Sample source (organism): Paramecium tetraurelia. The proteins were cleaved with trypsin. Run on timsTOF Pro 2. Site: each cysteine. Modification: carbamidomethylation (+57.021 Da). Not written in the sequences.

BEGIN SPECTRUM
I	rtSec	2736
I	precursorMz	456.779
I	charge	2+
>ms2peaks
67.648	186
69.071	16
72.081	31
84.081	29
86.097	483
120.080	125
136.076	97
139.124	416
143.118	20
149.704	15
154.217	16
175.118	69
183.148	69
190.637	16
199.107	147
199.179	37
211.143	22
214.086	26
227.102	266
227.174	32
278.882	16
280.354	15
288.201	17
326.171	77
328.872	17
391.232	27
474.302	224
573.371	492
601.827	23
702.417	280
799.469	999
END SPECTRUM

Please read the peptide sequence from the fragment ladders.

The 2+ precursor ion, m/z 456.779, has neutral mass 911.543 Da.

The y ions, taken from the C-terminus, build up from water plus a proton (19.018):
y1 175.118: +156.100 = R
y2 288.201: +113.083 = L/I
y4 474.302: +186.101 = perhaps S + V (order unknown)
y5 573.371: +99.069 = V
y6 702.417: +129.046 = E
y7 799.469: +97.052 = P
Between the last y ion and the whole peptide (MH+): 113.08 = L/I

Reading, N- to C-terminus: LPEV[186.101 Da]LR (unresolved stretches are given as masses). Each L may be isoleucine.

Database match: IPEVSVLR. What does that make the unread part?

- SV: calculated 186.100, observed 186.101
Calculated mass 911.544 Da; observed 911.543 Da.

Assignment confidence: confident
Peak assignments: 72.081 (V immonium); 86.097 (L/I immonium); 175.118 (y(1)); 183.148 (a(2)); 199.107 (int(PE-CO)); 211.143 (b(2)); 227.102 (int(PE)); 288.201 (y(2)); 326.171 (int(PEV)); 391.232 (y(7)-H2O++); 474.302 (y(4)); 573.371 (y(5)); 702.417 (y(6)); 799.469 (y(7))